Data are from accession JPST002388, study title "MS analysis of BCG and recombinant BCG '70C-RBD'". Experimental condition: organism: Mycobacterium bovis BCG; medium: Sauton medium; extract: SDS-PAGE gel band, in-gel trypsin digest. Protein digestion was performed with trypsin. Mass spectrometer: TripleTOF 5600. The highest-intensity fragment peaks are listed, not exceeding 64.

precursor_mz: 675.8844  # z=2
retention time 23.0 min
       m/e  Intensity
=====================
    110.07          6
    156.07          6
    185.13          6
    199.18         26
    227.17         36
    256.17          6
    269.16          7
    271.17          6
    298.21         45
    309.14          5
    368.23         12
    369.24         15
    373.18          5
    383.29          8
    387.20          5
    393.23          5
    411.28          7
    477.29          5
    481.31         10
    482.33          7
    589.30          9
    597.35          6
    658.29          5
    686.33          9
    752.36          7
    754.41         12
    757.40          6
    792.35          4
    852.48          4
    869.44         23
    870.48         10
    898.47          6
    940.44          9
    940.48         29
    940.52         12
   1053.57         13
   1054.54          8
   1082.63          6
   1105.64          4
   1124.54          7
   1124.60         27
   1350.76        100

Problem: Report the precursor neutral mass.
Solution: Neutral mass: 1349.754 Da; formula: (m/z − 1.00728) × 2.

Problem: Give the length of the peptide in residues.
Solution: 13 residues long.

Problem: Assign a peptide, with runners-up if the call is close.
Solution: LLALADSDAIVLH
Chance of being right: 0.99

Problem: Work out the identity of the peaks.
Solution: Imm-H at 110.07; y1 at 156.07; internal-LA at 185.13; a2 at 199.18; b2 at 227.17; y2 at 269.16; b3 at 298.21; y3 at 368.23; y4 at 481.31; b5 at 482.33; b6 at 597.35; y7 at 754.41; y8 at 869.44; y9 at 940.48; y10 at 1053.57; y11 at 1124.60; precursor at 1350.76